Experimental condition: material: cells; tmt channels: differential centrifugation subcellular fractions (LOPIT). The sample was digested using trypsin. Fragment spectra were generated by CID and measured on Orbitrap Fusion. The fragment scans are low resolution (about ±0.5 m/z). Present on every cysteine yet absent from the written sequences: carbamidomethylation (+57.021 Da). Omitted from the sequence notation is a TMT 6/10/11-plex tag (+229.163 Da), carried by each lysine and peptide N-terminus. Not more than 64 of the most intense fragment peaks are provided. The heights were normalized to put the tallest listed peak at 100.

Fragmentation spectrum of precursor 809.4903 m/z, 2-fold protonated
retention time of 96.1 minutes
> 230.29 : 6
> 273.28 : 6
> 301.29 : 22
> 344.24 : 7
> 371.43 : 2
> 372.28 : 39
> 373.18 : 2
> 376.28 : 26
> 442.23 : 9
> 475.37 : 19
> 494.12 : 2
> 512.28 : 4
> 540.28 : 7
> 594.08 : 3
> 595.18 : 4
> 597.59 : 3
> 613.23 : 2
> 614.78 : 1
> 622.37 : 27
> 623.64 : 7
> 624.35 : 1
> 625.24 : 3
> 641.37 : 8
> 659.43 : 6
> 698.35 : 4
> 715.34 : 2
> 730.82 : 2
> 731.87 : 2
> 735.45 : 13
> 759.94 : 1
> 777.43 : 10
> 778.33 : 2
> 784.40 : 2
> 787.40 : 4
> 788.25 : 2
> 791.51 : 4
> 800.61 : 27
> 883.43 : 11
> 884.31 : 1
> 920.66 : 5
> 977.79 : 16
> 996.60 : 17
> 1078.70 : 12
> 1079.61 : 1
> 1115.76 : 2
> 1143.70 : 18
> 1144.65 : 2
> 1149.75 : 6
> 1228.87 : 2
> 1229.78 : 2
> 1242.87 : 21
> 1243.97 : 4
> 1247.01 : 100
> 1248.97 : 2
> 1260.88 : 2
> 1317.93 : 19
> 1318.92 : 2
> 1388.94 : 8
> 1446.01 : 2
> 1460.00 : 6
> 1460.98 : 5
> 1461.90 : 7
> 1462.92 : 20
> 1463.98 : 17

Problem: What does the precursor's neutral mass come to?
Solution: Taking the proton mass 1.00728 off the m/z and then multiplying by 2 gives 1616.966 Da.

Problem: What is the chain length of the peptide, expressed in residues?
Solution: Its length is 12 residues.

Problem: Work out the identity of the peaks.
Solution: y1 at 376.28 | y2 at 475.37 | y3 at 622.37 | y4 at 735.45 | y6 at 920.66 | y7 at 977.79 | y8 at 1078.70 | y9 at 1149.75 | y10 at 1247.01 | y11 at 1317.93 | y11++ at 659.43 | b1 at 301.29 | b2 at 372.28 | b4 at 540.28 | b5 at 641.37 | b6 at 698.35 | b8 at 883.43 | b9 at 996.60 | b10 at 1143.70 | b11 at 1242.87 | a1 at 273.28 | a2 at 344.24 | a4 at 512.28 | parent-H2O++ at 800.61 | b2 isotope at 373.18 | b8 isotope at 884.31 | y8 isotope at 1079.61 | b10 isotope at 1144.65 | b11 isotope at 1243.97 | y11 isotope at 1318.92

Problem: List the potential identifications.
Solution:
- AAPATGNALFVK	99%

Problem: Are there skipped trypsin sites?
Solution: Zero.

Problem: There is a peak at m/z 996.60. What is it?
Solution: Assignment for m/z 996.60: b9, i.e. the first 9 residues (AAPATGNAL), charge 1+.

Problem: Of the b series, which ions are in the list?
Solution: b1, b2, b4, b5, b6, b8, b9, b10 and b11.